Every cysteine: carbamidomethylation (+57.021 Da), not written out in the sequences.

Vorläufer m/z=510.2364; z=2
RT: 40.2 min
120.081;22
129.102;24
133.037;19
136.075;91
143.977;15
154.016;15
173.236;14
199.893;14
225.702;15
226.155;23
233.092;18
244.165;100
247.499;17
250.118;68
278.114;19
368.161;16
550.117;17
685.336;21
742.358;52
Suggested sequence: NYGYFMPK - 0.90
Modifications: none
Calculated mass: 1018.4582 Da
Precursor error: +0.0 ppm
Explained intensity: 75%
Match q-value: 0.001
Residues whose order the peaks leave open: N1-Y2, Y4-M6, P7-K8
What each peak is:
244.17,y(2)
136.08,Y immonium
250.12,a(2)
742.36,y(6)
129.10,y(1)-H2O
226.16,y(2)-H2O
120.08,F immonium
685.34,y(5)
278.11,b(2)
368.16,internal GYF

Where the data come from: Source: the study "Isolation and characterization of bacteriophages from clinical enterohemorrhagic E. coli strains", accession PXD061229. Eight temperate bacteriophages isolated from clinical enterohemorrhagic E. coli isolates were characterized by genome sequencing, electron microscopy and receptor identification. Proteomics of CsCl-purified phage particles confirmed which predicted phage proteins are present in the virions. Each run is one purified phage. The sample: organism: Escherichia phage; strain: phi315; material: CsCl-purified phage particles; shiga toxin gene: absent. For digestion, trypsin was used. The spectra come from Orbitrap Fusion Lumos, and fragmentation was by HCD.